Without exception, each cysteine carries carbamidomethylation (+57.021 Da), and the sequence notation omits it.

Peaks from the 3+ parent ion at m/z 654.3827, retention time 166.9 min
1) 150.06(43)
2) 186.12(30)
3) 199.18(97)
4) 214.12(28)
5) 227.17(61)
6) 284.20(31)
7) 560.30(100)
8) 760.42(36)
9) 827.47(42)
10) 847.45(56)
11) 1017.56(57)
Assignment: ILGISFITVGLSTVVNEAK, probability 0.90
Mods: none; Formula: C90H153N21O27; Mass error: +0.9 ppm; Matched intensity: 85%; Backbone bonds with an ion: 6 of 18; Source protein: Collagen alpha-1(XXVIII) chain (Col28a1, Q2UY11); Residues: 180-198; Species: Mus musculus; Neutral mass: 1960.126 Da; Order not shown by the fragments: I4-V9, G10-L11, T13-V14, V15-K19
Explained peaks: y5 at 560.30 | a2 at 199.18 | b2 at 227.17 | y10 at 1017.56 | y8 at 847.45 | y7 at 760.42 | b3 at 284.20 | int(VN-CO) at 186.12 | int(VN) at 214.12

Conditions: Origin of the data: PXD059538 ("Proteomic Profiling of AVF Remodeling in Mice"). The sample originates from Mus musculus. The sample: material: inferior vena cava tissue; time: postoperative day 7. Digestion enzyme: trypsin. Spectrometer: Q Exactive HF.